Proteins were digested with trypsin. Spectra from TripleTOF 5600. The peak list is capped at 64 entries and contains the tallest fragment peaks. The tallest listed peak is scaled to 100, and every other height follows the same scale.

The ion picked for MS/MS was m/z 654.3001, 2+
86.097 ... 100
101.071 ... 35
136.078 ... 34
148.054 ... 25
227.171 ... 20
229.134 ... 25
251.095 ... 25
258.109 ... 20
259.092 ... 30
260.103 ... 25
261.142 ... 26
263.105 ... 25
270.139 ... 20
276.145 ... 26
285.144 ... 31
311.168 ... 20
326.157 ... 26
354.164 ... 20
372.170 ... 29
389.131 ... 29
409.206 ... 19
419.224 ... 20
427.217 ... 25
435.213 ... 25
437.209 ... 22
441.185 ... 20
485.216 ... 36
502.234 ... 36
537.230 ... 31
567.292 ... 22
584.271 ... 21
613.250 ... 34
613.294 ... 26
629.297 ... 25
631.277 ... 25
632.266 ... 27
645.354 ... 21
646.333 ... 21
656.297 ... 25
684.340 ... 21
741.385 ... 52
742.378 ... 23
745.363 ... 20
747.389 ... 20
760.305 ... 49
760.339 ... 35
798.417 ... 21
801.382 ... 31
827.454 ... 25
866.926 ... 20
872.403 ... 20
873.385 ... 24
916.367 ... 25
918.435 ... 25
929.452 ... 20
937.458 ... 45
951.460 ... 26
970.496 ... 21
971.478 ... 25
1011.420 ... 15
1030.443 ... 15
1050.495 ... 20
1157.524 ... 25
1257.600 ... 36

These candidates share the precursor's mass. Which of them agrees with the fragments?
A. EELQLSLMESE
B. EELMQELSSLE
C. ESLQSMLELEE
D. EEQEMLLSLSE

Option B, EELMQELSSLE. b and y ions matched to peaks: 2 for A, 7 for B, 1 for C and 4 for D.

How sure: firm
Fragment annotation:
  86.097 immonium L/I
  101.071 immonium Q
  259.092 b2
  261.142 y2
  354.164 b3-18
  372.170 b3
  435.213 y4
  485.216 b4-18
  613.250 b5-18
  631.277 b5
  760.305 b6
  873.385 b7
  918.435 y8-18
  1030.443 b9-17